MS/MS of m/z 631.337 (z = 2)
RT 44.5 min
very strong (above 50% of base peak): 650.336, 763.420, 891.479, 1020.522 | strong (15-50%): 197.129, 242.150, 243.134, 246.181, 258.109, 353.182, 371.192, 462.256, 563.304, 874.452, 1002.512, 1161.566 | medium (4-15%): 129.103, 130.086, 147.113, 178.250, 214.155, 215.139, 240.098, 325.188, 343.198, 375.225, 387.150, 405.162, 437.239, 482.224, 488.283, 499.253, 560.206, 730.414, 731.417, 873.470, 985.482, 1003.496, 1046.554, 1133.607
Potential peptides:
1) GALEQLSTSEVK - 0.99
Modifications: none | Molecular formula: C53H92N14O21 | Calculated mass: 1260.6561 Da | Explained intensity: 86% | Bonds covered: 10 of 11 | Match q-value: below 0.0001
Annotation:
y1-H2O 129.103
y1-NH3 130.086
y1 147.113
a3 214.155
int LE-CO 215.139
int EQ-H2O 240.098
b3 242.150
int LE 243.134
y2 246.181
int EQ 258.109
a4 343.198
b4-H2O 353.182
b4 371.192
y3 375.225
int STSE 405.162
y8-H2O++ 437.239
y4 462.256
b5-NH3 482.224
b5 499.253
y5 563.304
y6 650.336
y7 763.420
y8-H2O 873.470
y8-NH3 874.452
y8 891.479
y9-H2O 1002.512
y9-NH3 1003.496
y9 1020.522
y10 1133.607

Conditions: The sample derives from Moorella thermoacetica ATCC 39073. Sample conditions: strain: ATCC 39073. Proteolysis was carried out with trypsin. Spectra were recorded on Orbitrap Fusion Lumos using HCD fragmentation.